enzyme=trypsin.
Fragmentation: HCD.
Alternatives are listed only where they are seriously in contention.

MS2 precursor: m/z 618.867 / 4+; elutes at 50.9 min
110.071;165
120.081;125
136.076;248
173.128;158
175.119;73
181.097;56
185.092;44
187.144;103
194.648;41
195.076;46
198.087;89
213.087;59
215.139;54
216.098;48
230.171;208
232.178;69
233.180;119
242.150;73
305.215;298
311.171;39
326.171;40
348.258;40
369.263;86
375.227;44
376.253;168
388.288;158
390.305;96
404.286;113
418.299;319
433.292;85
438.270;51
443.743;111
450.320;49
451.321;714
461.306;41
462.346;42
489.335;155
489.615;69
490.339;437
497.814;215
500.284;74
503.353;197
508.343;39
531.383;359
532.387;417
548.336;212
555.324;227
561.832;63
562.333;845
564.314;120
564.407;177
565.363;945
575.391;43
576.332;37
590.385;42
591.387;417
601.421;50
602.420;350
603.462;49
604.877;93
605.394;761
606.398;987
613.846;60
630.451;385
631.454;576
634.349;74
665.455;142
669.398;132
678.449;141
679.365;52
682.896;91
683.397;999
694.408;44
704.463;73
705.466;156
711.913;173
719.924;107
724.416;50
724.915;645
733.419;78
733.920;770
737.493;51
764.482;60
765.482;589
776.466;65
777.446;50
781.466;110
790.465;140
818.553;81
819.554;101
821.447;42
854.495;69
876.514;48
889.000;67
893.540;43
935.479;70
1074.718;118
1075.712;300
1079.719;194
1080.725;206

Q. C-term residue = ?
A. Lysine, K.

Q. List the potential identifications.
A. [TMTpro]-K[TMTpro]QEELETLQSINK[TMTpro]
Probability: 99%

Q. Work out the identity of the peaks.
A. whole tag 305.215 | b1++ 369.263 | b2++ 433.292 | y5-H2O++ 438.270 | y1+ 451.321 | b3++ 497.814 | y2-NH3+ 548.336 | b4++ 562.333 | y2+ 565.363 | y3+ 678.449 | b6++ 683.397 | b7-H2O++ 724.915 | b7++ 733.920 | y4+ 765.482 | b8-H2O++ 781.466 | b8++ 790.465 | b9++ 854.495 | y5-NH3+ 876.514 | b10-H2O++ 889.000 | y5+ 893.540